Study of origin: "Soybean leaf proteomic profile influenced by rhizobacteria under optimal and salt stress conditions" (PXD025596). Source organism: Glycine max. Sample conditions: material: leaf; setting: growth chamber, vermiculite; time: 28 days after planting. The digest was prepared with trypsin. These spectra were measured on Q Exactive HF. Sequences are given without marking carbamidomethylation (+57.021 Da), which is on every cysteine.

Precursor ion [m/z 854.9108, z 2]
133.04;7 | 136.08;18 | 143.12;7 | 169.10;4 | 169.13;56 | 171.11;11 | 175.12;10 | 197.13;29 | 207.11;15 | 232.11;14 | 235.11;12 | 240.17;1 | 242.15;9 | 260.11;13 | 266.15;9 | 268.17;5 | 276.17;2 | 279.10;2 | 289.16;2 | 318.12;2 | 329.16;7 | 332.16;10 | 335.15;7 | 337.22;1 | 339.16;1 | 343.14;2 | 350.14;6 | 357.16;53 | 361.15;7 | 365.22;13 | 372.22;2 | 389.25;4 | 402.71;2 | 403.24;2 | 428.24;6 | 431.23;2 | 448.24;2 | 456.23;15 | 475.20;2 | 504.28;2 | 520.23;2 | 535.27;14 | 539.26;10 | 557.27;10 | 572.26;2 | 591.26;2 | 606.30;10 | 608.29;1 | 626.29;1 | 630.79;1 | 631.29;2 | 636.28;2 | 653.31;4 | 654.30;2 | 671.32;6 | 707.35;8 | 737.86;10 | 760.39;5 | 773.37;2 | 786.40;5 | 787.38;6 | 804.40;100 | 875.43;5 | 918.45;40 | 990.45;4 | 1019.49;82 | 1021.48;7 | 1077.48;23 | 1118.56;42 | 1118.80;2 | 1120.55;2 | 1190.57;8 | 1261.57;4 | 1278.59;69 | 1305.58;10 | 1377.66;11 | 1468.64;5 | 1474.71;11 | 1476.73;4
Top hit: YAPVCVTNPTASICR - high
Elemental formula: C72H117N21O23S2; Precursor mass error: -0.1 ppm; Share of listed intensity explained: 78%; Cleavages seen: 14 of 14; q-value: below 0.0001
Peak assignments: 175.12 [y1 +R], 335.15 [y2 +C], 448.24 [y3 +I], 535.27 [y4 +S], 606.30 [y5 +A], 707.35 [y6 +T], 804.40 [y7 +P], 402.71 [y7^2], 918.45 [y8 +N], 1019.49 [y9 +T], 1118.56 [y10 +V], 1278.59 [y11 +C], 1377.66 [y12 +V], 1474.71 [y13 +P], 737.86 [y13^2], 773.37 [y14^2 +A], 235.11 [b2 +YA], 332.16 [b3 +P], 431.23 [b4 +V], 591.26 [b5 +C], 318.12 [y2-17], 786.40 [y7-18], 630.79 [y11-18^2], 631.29 [y11-17^2], 207.11 [a2], 403.24 [a4], 169.10 [int AP], 169.13 [int PV-28], 197.13 [int PV], 232.11 [int VC-28], 260.11 [int VC], 268.17 [int APV], 343.14 [int CVT-18], 357.16 [int PVC], 361.15 [int CVT], 456.23 [int PVCV], 475.20 [int CVTN], 557.27 [int PVCVT], 133.04 [immonium C(cam)], 136.08 [immonium Y]
Another precursor seems to contribute: GLAYDISDDQQDITR [z=2] - 171.11 [b2], 242.15 [b3], 276.17 [y2], 389.25 [y3], 504.28 [y4], 760.39 [y6], 875.43 [y7], 990.45 [y8], 1077.48 [y9]